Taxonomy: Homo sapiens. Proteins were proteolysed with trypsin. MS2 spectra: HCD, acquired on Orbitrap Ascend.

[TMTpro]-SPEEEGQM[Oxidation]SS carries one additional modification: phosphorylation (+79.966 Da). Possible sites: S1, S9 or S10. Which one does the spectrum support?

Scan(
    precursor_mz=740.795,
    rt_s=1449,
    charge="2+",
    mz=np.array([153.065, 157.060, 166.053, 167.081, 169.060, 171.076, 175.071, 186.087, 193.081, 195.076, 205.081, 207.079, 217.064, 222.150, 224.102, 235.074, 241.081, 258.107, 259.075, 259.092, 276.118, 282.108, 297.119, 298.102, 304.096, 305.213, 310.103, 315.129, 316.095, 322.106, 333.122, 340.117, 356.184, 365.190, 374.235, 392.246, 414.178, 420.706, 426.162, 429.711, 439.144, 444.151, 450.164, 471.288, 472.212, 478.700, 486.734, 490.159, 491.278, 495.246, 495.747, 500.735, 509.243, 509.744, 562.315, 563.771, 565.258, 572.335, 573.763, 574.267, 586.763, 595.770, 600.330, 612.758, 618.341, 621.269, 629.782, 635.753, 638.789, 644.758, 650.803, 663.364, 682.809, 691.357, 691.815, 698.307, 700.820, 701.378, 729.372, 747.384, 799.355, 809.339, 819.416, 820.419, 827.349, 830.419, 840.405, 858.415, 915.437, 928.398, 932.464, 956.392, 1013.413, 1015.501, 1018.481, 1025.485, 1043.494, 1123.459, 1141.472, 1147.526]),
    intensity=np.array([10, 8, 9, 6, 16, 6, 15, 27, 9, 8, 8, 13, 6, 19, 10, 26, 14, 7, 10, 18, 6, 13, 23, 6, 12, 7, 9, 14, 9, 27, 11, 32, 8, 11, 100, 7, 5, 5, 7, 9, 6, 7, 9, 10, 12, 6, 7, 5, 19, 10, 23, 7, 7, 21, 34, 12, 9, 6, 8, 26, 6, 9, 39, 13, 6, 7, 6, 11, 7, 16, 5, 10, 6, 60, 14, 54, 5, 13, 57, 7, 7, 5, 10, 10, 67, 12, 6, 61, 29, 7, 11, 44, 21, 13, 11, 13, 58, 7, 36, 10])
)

Modification site S1, peptide [TMTpro]-S[Phospho]PEEEGQM[Oxidation]SS. S1, not S9, is consistent with b3+ at 698.307, b4+ at 827.349 and b5+ at 956.392. b3+ at 698.307, b4+ at 827.349 and b5+ at 956.392 can be matched with the modification on S1, but not with it on S10.

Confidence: almost certain, 99%
Assigned peaks:
  175.071 y2-H2O+
  193.081 y2+
  276.118 y3-CH4SO+
  297.119 int EGQ-H2O
  305.213 whole tag
  315.129 int EGQ
  322.106 y3-H2O+
  333.122 int GQM[Oxidation]
  340.117 y3+
  450.164 y4-H2O+
  471.288 b2-H3PO4+
  472.212 b1+
  600.330 b3-H3PO4+
  698.307 b3+
  729.372 b4-H3PO4+
  799.355 a4+
  809.339 b4-H2O+
  827.349 b4+
  858.415 b5-H3PO4+
  915.437 b6-H3PO4+
  928.398 a5+
  956.392 b5+
  1013.413 b6+
  1043.494 b7-H3PO4+
  1123.459 b7-H2O+
  1141.472 b7+